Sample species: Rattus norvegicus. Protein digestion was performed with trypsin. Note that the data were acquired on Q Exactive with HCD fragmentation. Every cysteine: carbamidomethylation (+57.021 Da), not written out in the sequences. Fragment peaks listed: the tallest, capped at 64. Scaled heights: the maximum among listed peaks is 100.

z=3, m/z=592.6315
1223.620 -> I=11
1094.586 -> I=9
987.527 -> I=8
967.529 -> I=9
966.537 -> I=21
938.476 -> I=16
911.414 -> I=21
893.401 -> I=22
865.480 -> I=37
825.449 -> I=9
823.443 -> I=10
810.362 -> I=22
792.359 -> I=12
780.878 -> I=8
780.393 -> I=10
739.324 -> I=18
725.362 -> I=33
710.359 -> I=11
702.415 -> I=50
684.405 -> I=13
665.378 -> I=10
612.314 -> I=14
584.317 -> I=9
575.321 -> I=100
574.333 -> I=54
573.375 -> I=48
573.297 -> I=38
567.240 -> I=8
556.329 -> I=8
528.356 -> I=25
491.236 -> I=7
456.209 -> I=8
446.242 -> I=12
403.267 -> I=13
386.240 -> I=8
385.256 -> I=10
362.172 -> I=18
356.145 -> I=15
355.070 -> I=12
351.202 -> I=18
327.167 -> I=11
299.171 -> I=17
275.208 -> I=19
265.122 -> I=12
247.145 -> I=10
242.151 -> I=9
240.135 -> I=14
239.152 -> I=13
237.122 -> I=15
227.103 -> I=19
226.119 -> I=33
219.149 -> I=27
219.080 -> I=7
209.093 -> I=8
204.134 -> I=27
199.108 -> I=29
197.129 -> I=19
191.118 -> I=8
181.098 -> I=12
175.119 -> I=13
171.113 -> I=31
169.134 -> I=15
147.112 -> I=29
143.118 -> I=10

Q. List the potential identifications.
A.
- TPQPEEGATYEGIQKK (very high, 99%)

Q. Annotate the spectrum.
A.
mz,ion
147.112,y1
171.113,a2
181.098,b2-H2O
199.108,b2
209.093,internal-PE-H2O
226.119,internal-PQ
227.103,internal-PE
242.151,internal-IQ
275.208,y2
299.171,a3
327.167,b3
356.145,internal-PEE
385.256,y3-H2O
386.240,y3-NH3
403.267,y3
573.375,y5
612.314,y11^2+
684.405,y6-H2O
702.415,y6
725.362,y13^2+
739.324,b7
780.393,y14-H2O^2+
780.878,y14-NH3^2+
792.359,b8-H2O
810.362,b8
865.480,y7
893.401,b9-H2O
911.414,b9
966.537,y8
1094.586,y10
1223.620,y11
Probably mixed in: FVDLHPGGQSK/2 at m/z 592.81, with b2 247.145, b3 362.172, y6 573.297, y7 710.359, y8 823.443, y9 938.476